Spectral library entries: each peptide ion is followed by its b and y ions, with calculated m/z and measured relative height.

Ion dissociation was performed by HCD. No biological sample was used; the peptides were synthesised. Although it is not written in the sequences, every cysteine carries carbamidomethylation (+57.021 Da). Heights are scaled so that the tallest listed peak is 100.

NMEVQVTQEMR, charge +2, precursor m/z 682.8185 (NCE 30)
175.1190 <8> = y1
246.0907 <69> = b2
306.1594 <8> = y2
375.1333 <64> = b3
435.2020 <8> = y3
474.2017 <14> = b4
563.2606 <12> = y4
602.2603 <4> = b5
664.3083 <59> = y5
701.3287 <2> = b6
763.3767 <49> = y6
891.4353 <100> = y7
990.5037 <72> = y8
1119.5463 <63> = y9

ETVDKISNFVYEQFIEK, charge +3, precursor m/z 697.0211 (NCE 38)
147.1128 <51> = y1
231.0975 <9> = b2
276.1554 <38> = y2
389.2395 <42> = y3
445.1929 <5> = b4
528.2740 <6> = y8^2
536.3079 <46> = y4
573.2878 <7> = b5
664.3665 <31> = y5
686.3719 <20> = b6
793.4091 <39> = y6
887.4469 <28> = b8
956.4724 <100> = y7
1034.5153 <6> = b9
1055.5408 <10> = y8

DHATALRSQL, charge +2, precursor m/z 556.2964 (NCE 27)
132.1019 <1> = y1
253.0931 <100> = b2
260.1605 <1> = y2
324.1302 <42> = b3
347.1925 <2> = y3
383.2037 <1> = b7^2
425.1779 <11> = b4
426.7198 <1> = b8^2
490.7491 <21> = b9^2
496.2150 <6> = b5
498.7829 <29> = y9^2
503.2936 <8> = y4
609.2991 <4> = b6
616.3777 <13> = y5
687.4148 <20> = y6
765.4002 <3> = b7
788.4625 <55> = y7
852.4323 <1> = b8
859.4996 <77> = y8
980.4908 <1> = b9

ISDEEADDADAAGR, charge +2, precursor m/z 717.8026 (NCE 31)
175.1190 <6> = y1
201.1234 <19> = b2
232.1404 <13> = y2
303.1775 <12> = y3
316.1503 <18> = b3
374.2146 <51> = y4
431.1885 <1> = y9^2
445.1929 <8> = b4
489.2416 <19> = y5
560.2787 <46> = y6
574.2355 <4> = b5
645.2726 <2> = b6
661.2606 <1> = y13^2
675.3057 <48> = y7
760.2996 <1> = b7
790.3326 <70> = y8
861.3697 <100> = y9
875.3265 <1> = b8
990.4123 <51> = y10
1061.3905 <1> = b10
1119.4548 <22> = y11
1234.4818 <34> = y12
1321.5139 <40> = y13

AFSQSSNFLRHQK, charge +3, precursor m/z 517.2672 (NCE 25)
147.1128 <1> = y1
219.1128 <13> = b2
275.1714 <1> = y2
306.1448 <2> = b3
412.2303 <1> = y3
515.2831 <3> = y8^2
558.7991 <14> = y9^2
568.3314 <1> = y4
622.8284 <10> = y10^2
666.3444 <100> = y11^2
681.4155 <1> = y5
702.3444 <1> = b12^2
739.8786 <6> = y12^2
828.4839 <1> = y6
1116.5908 <1> = y9